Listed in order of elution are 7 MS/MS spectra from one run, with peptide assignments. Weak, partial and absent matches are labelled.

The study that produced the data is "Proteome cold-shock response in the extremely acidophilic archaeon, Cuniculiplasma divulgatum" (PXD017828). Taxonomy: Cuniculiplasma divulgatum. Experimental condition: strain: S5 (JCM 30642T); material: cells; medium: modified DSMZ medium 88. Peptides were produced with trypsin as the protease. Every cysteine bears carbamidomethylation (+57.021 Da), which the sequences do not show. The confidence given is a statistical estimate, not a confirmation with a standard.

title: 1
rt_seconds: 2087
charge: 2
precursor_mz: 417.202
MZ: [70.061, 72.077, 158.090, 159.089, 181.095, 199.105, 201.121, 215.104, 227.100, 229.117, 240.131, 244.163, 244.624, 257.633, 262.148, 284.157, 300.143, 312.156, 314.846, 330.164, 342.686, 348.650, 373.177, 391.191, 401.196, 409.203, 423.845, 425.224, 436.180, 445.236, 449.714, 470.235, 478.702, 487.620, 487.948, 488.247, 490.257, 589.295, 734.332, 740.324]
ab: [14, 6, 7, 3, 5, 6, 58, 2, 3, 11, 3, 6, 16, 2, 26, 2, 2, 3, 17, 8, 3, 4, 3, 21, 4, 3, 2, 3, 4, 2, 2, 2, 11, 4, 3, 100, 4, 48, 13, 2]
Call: VDESLDR
Estimated confidence: 0.90
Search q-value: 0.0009
Neutral mass: 832.389 Da
Residues the ladder does not order: S4-R7
What each peak is: y1-NH3 at 158.090 | b2 at 215.104 | y4 at 490.257 | y6 at 734.332

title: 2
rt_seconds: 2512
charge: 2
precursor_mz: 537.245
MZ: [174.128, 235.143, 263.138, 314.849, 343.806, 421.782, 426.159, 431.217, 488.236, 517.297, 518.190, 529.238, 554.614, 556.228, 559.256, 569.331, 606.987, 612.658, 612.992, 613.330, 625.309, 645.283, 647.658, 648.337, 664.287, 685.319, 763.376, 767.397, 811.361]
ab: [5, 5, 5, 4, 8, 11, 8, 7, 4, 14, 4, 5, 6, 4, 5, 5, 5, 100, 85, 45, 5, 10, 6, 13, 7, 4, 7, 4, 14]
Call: VYFSDGTER
Estimated confidence: 0.90
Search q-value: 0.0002
Neutral mass: 1072.475 Da
Residues the ladder does not order: V1-Y2, S4-R9
What each peak is: a2 at 235.143 | b2 at 263.138 | y5-H2O at 559.256 | y6 at 664.287 | y7 at 811.361

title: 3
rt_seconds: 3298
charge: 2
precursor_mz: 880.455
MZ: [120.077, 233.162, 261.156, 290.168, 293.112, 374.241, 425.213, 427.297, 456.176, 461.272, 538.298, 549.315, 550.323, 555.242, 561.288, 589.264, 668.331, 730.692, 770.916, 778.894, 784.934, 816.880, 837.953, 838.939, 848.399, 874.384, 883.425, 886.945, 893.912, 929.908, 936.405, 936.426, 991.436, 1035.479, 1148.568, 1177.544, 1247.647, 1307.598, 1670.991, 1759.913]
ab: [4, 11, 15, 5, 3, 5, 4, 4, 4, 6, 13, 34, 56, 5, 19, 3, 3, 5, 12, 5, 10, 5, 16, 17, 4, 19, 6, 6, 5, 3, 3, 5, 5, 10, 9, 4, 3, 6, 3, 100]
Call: LIVTGVSVEVDEQTDR
Estimated confidence: 0.60
Neutral mass: 1758.895 Da
What each peak is: b4 at 427.297 | y10++ at 589.264 | y8 at 991.436 | y10 at 1177.544 | prec at 1759.913

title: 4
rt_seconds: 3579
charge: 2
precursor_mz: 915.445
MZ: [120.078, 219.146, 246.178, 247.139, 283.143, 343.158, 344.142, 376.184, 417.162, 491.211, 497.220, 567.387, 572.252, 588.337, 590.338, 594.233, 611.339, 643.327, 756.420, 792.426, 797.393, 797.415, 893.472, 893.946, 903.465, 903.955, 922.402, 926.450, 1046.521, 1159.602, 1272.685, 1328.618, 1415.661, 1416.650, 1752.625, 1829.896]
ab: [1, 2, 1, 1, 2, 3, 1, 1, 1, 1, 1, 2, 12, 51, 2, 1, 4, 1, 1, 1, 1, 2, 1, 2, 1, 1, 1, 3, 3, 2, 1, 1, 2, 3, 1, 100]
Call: TLSISCEIEGSEYTIK
Estimated confidence: 0.90
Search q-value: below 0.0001
Neutral mass: 1828.875 Da
Residues the ladder does not order: T1-I4, C6-I8, G10-K16
What each peak is: y7 at 797.393 | y8 at 926.450 | y11 at 1328.618 | y12 at 1415.661

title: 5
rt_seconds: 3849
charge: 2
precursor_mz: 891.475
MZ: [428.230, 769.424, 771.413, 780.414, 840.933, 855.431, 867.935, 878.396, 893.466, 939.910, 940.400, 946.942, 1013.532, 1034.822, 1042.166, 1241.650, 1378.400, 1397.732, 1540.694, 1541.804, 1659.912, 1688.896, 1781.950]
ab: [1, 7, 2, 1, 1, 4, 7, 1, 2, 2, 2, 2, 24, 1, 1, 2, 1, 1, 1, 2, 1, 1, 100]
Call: LQWLEVPAVGSSEPAAK
Estimated confidence: 0.60
Neutral mass: 1780.935 Da
What each peak is: b3 at 428.230 | b6 at 769.424 | y11 at 1013.532 | y13 at 1241.650 | prec at 1781.950

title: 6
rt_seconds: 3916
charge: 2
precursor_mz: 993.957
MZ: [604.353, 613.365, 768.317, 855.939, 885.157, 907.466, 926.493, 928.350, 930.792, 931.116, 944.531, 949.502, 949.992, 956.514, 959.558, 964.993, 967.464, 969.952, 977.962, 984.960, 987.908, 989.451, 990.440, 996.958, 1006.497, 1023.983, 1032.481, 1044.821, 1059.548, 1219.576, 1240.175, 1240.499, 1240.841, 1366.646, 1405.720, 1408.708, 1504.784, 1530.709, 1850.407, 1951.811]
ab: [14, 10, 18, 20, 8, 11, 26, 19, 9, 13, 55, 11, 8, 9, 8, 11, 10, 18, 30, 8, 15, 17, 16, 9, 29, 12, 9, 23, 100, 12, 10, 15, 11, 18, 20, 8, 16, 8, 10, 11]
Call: NTFEEFCPPGEIYLDR
Estimated confidence: 0.60
Neutral mass: 1985.899 Da
What each peak is: b6 at 768.317 | b7 at 928.350 | y9 at 1059.548 | y10 at 1219.576 | y11 at 1366.646

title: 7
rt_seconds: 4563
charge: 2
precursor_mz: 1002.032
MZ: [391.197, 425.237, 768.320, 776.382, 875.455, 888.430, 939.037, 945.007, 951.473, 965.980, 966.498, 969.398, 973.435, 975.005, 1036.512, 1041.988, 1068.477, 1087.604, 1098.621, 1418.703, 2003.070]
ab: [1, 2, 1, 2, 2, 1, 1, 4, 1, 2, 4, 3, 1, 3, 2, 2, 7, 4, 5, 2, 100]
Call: ELTVPVTINQFNIDIMR
Estimated confidence: 0.60
Neutral mass: 2002.049 Da
What each peak is: b4-H2O at 425.237 | y8 at 1036.512 | prec at 2003.070